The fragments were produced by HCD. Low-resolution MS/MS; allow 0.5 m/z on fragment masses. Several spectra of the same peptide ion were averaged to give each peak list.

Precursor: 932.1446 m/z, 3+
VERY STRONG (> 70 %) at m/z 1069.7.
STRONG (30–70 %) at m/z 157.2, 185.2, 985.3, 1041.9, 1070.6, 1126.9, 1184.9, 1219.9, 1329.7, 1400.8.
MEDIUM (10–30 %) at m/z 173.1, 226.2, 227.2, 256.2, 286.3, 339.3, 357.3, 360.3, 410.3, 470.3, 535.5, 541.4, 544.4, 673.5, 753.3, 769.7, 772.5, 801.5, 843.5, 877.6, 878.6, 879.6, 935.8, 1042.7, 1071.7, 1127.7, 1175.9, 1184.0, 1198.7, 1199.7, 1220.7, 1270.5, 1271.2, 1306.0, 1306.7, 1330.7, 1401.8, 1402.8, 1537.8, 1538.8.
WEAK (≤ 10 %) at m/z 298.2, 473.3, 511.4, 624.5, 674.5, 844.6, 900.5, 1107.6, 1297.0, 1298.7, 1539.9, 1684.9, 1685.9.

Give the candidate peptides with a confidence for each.
ALATADGLLVNAFHAMEPEAVEALQGR
How sure: firm, 99%

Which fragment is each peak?
157.2 = a2 or y1-H2O, 185.2 = b2, 256.2 = b3, 339.3 = b4-H2O, 357.3 = b4, 360.3 = y3, 410.3 = b5-H2O, 473.3 = y4, 535.5 = y10++, 544.4 = y5, 673.5 = y6, 674.5 = y6 iso1, 769.7 = y14++, 772.5 = y7, 843.5 = y8, 844.6 = y8 iso1, 878.6 = y16++, 935.8 = y17++, 985.3 = y18++, 1041.9 = y19++, 1069.7 = y10, 1070.6 = y10 iso1, 1126.9 = y21++, 1184.0 = y22++, 1198.7 = y11, 1199.7 = y11 iso1, 1219.9 = y23++, 1270.5 = y24++, 1306.0 = y25++, 1329.7 = y12, 1330.7 = y12 iso1, 1400.8 = y13, 1401.8 = y13 iso1, 1537.8 = y14, 1538.8 = y14 iso1, 1684.9 = y15, 1685.9 = y15 iso1

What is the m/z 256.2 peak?
The signal at m/z 256.2 corresponds to b3, namely the first 3 residues (ALA), charge 1+.

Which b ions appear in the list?
b2, b3 and b4.

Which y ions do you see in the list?
y3, y4, y5, y6, y7, y8, y10, y11, y12, y13, y14, y15, y16, y17, y18, y19, y21, y22, y23, y24 and y25.